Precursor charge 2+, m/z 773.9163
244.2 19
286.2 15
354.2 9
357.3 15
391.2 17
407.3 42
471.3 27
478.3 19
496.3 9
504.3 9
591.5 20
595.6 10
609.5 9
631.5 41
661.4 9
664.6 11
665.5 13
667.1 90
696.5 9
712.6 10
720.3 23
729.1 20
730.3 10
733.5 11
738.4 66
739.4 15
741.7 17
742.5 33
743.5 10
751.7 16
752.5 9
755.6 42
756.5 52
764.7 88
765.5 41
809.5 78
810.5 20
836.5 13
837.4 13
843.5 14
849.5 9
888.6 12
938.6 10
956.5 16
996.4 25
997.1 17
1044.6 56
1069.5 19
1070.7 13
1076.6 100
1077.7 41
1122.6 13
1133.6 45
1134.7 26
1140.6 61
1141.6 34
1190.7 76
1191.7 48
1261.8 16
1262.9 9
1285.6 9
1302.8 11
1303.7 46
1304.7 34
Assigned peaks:
* 244.2 = y2
* 407.3 = y3
* 478.3 = y4
* 591.5 = y5
* 809.5 = y7
* 1076.6 = y10
* 1133.6 = y11
* 1190.7 = y12
* 1261.8 = y13
* 631.5 = y13^2
* 667.1 = y14^2
* 286.2 = b3
* 357.3 = b4
* 471.3 = b6
* 956.5 = b11
* 1069.5 = b12
* 1140.6 = b13
* 1303.7 = b14
* 938.6 = b11-H2O
* 1122.6 = b13-H2O
* 1285.6 = b14-H2O
* 738.4 = y6 or b9
* 764.7 = precursor-H2O^2
* 810.5 = y7 iso1
* 1070.7 = b12 iso1
* 1077.7 = y10 iso1
* 1134.7 = y11 iso1
* 1141.6 = b13 iso1
* 1191.7 = y12 iso1
* 1262.9 = y13 iso1
* 1304.7 = b14 iso1
Best match: DVAAGGPGLAFIAYPK
Conf.: 0.99
Lower-ranked matches: n/a
Mods: none
Chemical formula: C73H111N17O20
Theoretical neutral mass: 1545.8191 Da
Share of listed intensity explained: 67%
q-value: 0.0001
Measured neutral mass: 1545.818 Da
Residues whose order the peaks leave open: D1-V2, P7-L9, A10-F11, P15-K16

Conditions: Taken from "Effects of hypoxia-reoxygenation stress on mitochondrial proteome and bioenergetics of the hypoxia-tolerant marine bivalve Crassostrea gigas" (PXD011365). The sample was taken from Magallana gigas. Enzyme: trypsin. Fragments were measured at unit resolution, so match them within 0.5 m/z.